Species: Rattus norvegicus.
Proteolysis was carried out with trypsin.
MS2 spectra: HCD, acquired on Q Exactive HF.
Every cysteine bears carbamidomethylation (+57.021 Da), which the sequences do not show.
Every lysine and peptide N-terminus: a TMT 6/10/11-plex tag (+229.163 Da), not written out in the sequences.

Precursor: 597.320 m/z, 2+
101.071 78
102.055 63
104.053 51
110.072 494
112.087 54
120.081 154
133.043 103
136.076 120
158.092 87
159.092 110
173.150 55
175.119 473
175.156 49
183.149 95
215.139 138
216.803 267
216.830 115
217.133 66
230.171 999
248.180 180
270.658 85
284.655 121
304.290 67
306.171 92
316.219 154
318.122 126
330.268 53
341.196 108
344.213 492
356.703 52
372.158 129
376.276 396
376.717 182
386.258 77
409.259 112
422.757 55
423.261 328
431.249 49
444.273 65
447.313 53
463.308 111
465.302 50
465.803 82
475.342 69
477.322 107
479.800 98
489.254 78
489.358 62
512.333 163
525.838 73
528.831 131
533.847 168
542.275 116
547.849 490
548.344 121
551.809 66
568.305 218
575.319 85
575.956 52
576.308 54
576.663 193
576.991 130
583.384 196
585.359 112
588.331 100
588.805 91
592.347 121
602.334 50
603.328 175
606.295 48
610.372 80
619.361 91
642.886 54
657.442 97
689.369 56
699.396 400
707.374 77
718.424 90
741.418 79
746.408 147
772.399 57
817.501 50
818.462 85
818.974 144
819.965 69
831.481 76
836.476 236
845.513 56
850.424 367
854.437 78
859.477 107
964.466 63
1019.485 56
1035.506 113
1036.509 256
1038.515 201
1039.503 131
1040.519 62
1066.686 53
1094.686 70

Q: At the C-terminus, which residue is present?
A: Arginine, written R.

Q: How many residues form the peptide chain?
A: 8 residues.

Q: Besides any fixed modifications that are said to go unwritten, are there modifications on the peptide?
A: No, none.

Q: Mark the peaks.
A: 175.119 is y1, 606.295 is y5, 850.424 is y7, 344.213 is b1, 588.331 is b3, 689.369 is b4, 746.408 is b5, 859.477 is b6, 158.092 is y1-NH3, 318.122 is y2-NH3, 423.261 is b2-H2O, 316.219 is a1, 588.805 is p-NH3(2+), 112.087 is imm(R-NH3), 120.081 is imm(F), 133.043 is imm(C(cam)), 230.171 is cleaved tag

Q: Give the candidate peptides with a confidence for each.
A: NPFTGLCR
Confidence: 98%
Next best: -